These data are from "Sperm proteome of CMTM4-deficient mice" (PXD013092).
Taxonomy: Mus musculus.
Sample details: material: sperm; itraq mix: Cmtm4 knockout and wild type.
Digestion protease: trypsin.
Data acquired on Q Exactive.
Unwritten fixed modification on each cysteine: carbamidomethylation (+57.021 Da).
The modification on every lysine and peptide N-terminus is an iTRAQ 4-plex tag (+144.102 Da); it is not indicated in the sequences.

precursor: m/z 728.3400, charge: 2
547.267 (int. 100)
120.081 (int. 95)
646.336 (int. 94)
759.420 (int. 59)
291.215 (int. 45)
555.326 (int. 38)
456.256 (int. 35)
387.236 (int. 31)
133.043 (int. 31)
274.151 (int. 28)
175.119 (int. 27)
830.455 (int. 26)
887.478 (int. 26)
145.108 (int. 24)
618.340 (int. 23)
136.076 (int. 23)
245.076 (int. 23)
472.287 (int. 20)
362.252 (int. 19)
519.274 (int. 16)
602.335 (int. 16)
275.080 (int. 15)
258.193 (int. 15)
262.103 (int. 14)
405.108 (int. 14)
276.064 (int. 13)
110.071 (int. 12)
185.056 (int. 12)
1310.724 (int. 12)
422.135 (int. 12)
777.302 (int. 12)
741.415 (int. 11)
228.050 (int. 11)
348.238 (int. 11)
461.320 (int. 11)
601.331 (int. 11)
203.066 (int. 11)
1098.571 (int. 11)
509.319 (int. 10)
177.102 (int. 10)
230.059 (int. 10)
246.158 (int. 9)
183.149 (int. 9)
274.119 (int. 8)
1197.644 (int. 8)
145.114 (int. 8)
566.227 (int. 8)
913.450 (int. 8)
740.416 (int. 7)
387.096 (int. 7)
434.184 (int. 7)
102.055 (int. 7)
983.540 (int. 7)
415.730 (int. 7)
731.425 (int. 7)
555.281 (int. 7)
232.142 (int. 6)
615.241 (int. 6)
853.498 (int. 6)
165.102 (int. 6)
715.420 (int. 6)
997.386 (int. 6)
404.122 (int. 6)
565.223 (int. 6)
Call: EICVLAGFCNE [near certain]
Chemical formula: C59[13C]3H98N15[15N]O20S2
Error: -0.1 ppm
Organism: Mus musculus
Measured neutral mass: 1454.665 Da
Specificity: one end was not made by the enzyme
Order not fixed by the main ion series: N10-E11
Annotation: imm(E) (102.055) | imm(F) (120.081) | imm(C(cam)) (133.043) | cleaved tag (145.108) | y2-NH3 (245.076) | a1 (246.158) | y2 (262.103) | b1 (274.151) | int(CN) (275.080) | b2 (387.236) | y3-H2O (404.122) | y3-NH3 (405.108) | y3 (422.135) | a3 (519.274) | b3 (547.267) | a4 (618.340) | b4 (646.336) | a5 (731.425) | b5-H2O (741.415) | b5 (759.420) | b6 (830.455) | b7 (887.478)